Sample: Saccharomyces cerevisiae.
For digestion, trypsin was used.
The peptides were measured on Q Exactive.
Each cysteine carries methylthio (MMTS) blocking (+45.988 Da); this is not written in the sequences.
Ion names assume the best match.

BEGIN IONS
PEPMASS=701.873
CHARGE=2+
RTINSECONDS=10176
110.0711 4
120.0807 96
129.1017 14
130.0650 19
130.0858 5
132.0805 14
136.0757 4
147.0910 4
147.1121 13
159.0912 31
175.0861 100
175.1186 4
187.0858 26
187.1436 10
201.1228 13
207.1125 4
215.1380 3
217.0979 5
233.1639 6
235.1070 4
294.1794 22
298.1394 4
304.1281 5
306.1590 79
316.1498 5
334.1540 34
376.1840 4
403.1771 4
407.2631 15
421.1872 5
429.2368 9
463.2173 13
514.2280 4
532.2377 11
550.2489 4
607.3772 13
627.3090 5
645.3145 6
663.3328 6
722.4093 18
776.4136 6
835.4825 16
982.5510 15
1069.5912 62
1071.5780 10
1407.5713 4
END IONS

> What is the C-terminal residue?
Lysine (K).

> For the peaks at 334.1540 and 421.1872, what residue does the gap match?
Between the peaks lies a gap of 87.0332, matching serine (S), for which the residue mass is 87.0320.

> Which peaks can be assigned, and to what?
y1 147.1121, y2 294.1794, y3 407.2631, y5 607.3772, y6 722.4093, y7 835.4825, y8 982.5510, y9 1069.5912, b2 334.1540, b3 421.1872, y1-H2O 129.1017, y1-NH3 130.0858, b3-H2O 403.1771, b4-H2O 550.2489, b5-H2O 663.3328, a2 306.1590, internal SL 201.1228, internal SF-CO 207.1125, internal SF-H2O 217.0979, internal SF 235.1070, internal LDS-H2O 298.1394, internal LDS 316.1498, internal FLD 376.1840, internal SFLD 463.2173, F immonium 120.0807, W immonium 159.0912

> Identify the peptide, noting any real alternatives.
FWSFLDSLIFK (99%)

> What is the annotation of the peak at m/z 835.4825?
m/z 835.4825 is identified as y7, representing the last 7 residues (LDSLIFK), charge 1+.

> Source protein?
Nucleoporin NUP192 (NUP192, P47054), residues 671 to 681.

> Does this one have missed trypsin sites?
Missed sites: 0.

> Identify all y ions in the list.
y1, y2, y3, y5, y6, y7, y8 and y9.